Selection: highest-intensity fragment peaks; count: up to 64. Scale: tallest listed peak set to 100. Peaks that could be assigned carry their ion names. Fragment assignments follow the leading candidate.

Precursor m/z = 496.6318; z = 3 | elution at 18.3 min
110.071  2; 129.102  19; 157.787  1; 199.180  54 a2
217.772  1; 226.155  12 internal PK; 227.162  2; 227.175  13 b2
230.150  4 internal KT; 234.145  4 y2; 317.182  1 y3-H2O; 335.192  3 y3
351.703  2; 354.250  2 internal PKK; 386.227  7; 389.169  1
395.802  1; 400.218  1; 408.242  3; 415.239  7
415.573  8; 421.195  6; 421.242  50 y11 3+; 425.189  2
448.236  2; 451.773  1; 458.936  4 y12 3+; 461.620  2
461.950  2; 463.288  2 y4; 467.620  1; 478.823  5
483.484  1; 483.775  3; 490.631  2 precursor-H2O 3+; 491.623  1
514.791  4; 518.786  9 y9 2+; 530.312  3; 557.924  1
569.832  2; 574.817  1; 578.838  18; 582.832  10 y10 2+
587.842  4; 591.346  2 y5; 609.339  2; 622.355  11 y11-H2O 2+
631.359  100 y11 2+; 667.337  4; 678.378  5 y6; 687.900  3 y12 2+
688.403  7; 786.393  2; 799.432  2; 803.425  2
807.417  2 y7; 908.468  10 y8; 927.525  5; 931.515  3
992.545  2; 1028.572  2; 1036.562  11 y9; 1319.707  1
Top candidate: LLPKKTESQKTKS
Certainty: confident, 99%
Monoisotopic mass: 1486.8719 Da
Error: +1.1 ppm
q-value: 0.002
Taxon: Homo sapiens
Measured neutral mass: 1486.874 Da

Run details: Origin (species): Homo sapiens. Sample conditions: extract: HLA-I bound peptides (immunoprecipitation). Sample preparation did not include digestion with a protease. The mass spectrometer used was Orbitrap Fusion Lumos, with HCD as the fragmentation method.